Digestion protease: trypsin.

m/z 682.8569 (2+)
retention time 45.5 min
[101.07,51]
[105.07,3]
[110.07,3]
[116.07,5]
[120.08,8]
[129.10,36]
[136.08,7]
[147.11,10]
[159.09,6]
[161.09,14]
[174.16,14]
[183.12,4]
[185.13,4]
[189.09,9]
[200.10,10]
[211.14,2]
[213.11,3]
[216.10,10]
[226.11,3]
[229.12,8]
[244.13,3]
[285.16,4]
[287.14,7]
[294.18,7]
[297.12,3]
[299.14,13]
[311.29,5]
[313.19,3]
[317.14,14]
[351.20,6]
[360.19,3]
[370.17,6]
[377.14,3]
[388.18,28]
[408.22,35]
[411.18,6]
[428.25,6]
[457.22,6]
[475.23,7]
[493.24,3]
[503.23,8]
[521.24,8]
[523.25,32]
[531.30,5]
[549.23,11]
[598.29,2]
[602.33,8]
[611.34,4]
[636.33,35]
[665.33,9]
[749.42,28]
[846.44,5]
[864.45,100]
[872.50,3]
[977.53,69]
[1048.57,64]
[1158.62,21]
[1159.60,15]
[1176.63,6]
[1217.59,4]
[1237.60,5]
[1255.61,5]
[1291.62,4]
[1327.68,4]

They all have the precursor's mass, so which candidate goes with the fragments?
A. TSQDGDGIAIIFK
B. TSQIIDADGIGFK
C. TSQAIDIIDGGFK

C
Series b and y, matched ions: 5 for A, 7 for B and 13 for C.

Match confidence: 0.99
Peak assignments: y2 +FK 294.18, y3 +G 351.20, y4 +G 408.22, y5 +D 523.25, y6 +I 636.33, y7 +I 749.42, y8 +D 864.45, y9 +I 977.53, y10 +A 1048.57, y11 +Q 1176.63, b2 +TS 189.09, b3 +Q 317.14, b4 +A 388.18, y8-H2O 846.44, y11-H2O 1158.62, y11-NH3 1159.60, b3-H2O 299.14, b6-H2O 598.29, a2 161.09, a4 360.19, internal QA 200.10, internal SQ 216.10, internal SQA 287.14, internal QAI 313.19, imm Q 101.07, imm F 120.08